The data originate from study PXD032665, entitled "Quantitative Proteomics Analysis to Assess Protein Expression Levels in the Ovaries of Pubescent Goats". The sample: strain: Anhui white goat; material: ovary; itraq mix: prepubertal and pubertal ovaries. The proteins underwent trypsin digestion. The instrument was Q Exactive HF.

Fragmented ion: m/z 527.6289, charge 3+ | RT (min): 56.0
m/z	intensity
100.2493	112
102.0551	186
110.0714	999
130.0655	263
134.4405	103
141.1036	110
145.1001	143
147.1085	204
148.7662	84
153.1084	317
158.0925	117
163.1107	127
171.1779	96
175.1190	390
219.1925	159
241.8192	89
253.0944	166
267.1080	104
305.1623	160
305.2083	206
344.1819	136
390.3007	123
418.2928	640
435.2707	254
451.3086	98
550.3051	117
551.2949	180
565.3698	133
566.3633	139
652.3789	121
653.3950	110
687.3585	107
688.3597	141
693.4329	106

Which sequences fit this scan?
[iTRAQ8plex]-IFSLEHDIFR
Confidence: 99%
Not ruled out: none found

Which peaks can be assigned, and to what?
immonium E at 102.0551, immonium H at 110.0714, y1-NH3 at 158.0925, y1 at 175.1190, internal-HD at 253.0944, internal-EH at 267.1080, y2-NH3 at 305.1623, y5++ at 344.1819, a1 at 390.3007, b1 at 418.2928, y3 at 435.2707, y4 at 550.3051, b2 at 565.3698, y5 at 687.3585

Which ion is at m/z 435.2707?
Ion: y3. m/z: 435.2707. Corresponds to the last 3 residues (IFR), charge 1+.